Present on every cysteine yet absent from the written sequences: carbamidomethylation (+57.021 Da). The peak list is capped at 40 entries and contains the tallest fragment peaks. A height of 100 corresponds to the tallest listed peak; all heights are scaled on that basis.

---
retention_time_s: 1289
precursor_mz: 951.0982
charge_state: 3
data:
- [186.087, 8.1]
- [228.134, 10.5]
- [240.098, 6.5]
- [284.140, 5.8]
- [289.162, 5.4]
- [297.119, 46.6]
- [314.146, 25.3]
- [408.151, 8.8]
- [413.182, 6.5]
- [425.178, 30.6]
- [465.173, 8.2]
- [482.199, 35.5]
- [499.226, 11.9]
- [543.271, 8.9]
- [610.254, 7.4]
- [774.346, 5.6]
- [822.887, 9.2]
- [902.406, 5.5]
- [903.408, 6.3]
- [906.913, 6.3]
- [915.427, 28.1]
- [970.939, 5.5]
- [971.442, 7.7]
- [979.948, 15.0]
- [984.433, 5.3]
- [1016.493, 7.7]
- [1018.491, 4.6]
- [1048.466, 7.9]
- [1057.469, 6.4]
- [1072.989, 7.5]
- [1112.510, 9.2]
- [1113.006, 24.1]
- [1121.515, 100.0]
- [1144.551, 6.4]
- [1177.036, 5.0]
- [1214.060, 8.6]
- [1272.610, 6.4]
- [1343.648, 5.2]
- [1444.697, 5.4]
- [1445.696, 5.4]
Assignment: [-17.0265]-QGQQGQPWEGQGQQGQQGFRDMHQK 0.90
Modified residues: cyclisation to pyroglutamate on the N-terminus | Theoretical neutral mass: 2850.2641 Da | Precursor error: +3.0 ppm | Matched intensity: 80% | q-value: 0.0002
Fragment matches: 186.087 [int. GQ], 284.140 [int. PW], 297.119 [b3], 314.146 [int. GQQ], 408.151 [b4-17], 413.182 [int. PWE], 425.178 [b4], 465.173 [b5-17], 482.199 [b5], 543.271 [y4], 610.254 [b6], 822.887 [y14^2], 906.913 [y16-17^2], 915.427 [y16^2], 970.939 [y17-18^2], 971.442 [y17-17^2], 979.948 [y17^2], 1018.491 [y8], 1072.989 [y18^2], 1112.510 [y19-18^2], 1113.006 [y19-17^2], 1121.515 [y19^2], 1177.036 [y20-17^2], 1214.060 [y21^2]

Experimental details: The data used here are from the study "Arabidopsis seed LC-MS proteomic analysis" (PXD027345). This sample is of Arabidopsis thaliana origin. Protein digestion was performed with trypsin. Acquisition details: instrument Q Exactive HF, fragmentation HCD.